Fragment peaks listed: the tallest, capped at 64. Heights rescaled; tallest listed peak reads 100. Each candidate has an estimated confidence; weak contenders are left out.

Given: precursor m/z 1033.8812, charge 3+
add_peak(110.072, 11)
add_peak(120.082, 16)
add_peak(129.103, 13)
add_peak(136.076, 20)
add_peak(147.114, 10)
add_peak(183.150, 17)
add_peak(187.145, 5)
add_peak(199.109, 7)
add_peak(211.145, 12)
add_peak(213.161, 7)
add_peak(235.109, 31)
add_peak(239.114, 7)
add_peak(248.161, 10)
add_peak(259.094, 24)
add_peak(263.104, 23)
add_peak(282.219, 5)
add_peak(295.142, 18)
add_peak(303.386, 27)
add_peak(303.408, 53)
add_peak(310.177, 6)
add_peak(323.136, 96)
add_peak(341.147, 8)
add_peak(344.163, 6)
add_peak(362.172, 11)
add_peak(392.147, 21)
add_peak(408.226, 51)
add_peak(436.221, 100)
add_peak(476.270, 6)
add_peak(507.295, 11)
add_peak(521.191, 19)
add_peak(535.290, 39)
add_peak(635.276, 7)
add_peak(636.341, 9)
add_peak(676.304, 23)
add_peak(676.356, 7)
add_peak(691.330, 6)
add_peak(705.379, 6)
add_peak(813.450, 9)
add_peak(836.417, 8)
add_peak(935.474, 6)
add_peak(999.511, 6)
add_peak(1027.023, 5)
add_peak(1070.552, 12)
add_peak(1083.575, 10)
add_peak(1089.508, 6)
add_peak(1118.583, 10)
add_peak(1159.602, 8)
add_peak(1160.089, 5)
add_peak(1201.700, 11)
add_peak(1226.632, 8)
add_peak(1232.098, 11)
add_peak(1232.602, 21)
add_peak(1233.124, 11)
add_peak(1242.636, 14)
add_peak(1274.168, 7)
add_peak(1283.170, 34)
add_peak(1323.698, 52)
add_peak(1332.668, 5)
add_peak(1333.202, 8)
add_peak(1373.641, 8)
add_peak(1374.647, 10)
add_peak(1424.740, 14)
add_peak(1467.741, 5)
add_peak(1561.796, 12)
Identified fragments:
y(1)	147.114
y(2)	248.161
y(4)	476.270
y(7)	813.450
y(9)	999.511
y(10)	1070.552
y(12)	1226.632
y(13)	1323.698
y(14)	1424.740
y(15)	1561.796
y(21)^2	1118.583
y(24)^2	1283.170
b(3)	323.136
b(4)	436.221
b(5)	535.290
b(6)	636.341
y(1)-H2O	129.103
y(24)-H2O^2	1274.168
a(3)	295.142
a(4)	408.226
a(5)	507.295
int(PL-CO)	183.150
int(TP)	199.109
int(PL)	211.145
int(LV)	213.161
int(HT)	239.114
imm. H	110.072
imm. Y	136.076
What it could be:
* (pyro)-QNPLVTDLALYDIVHTPGVAADLSHIDTK [99%]
Modified residues: cyclisation to pyroglutamate on the N-terminus; Chemical formula: C139H219N35O45; Precursor error: +9.5 ppm

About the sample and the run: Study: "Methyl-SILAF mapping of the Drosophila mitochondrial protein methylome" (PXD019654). Sampled organism(s): Drosophila melanogaster. The study maps mitochondrial protein methylation in Drosophila larvae using stable isotope labelling of amino acids in flies (methyl-SILAF) on holidic food. These runs appear to test whether folate species contribute methyl groups to proteins: larvae were fed heavy-labelled serine and total lysates were compared with a background run. The peptides result from digestion with trypsin. Fragmentation was done with HCD.